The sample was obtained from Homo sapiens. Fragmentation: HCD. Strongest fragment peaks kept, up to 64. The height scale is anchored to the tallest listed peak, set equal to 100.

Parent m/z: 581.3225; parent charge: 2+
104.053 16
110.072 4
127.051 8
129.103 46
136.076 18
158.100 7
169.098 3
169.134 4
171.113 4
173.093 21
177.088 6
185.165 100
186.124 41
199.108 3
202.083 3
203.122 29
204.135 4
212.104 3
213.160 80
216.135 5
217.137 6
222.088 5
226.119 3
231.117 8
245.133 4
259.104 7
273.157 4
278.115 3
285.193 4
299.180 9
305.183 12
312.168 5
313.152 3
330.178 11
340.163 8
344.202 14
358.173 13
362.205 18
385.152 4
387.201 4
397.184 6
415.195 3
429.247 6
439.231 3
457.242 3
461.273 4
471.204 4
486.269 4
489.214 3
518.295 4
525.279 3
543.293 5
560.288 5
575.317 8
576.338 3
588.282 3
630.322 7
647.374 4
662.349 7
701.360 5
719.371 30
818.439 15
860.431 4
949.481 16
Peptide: VIMVGSGGVGKSA 0.99
Modified residues: none
Molecular formula: C49H88N14O16S
Matched intensity: 63%
Backbone bonds with an ion: 10 of 12
Observed mass: 1160.630 Da
Residues the ladder does not order: V1-I2, S12-A13
Marked peaks: 104.053 -> imm(M), 177.088 -> y2, 185.165 -> a2, 186.124 -> internal GK, 202.083 -> internal GSG, 203.122 -> internal MV-28, 213.160 -> b2, 216.135 -> internal KS, 217.137 -> internal IM-28, 231.117 -> internal MV, 245.133 -> internal IM, 259.104 -> internal GSGG, 273.157 -> internal GKS, 285.193 -> internal VGK, 305.183 -> y3, 344.202 -> b3, 362.205 -> y4, 461.273 -> y5, 518.295 -> y6, 575.317 -> y7, 662.349 -> y8, 701.360 -> b8, 719.371 -> y9, 818.439 -> y10, 949.481 -> y11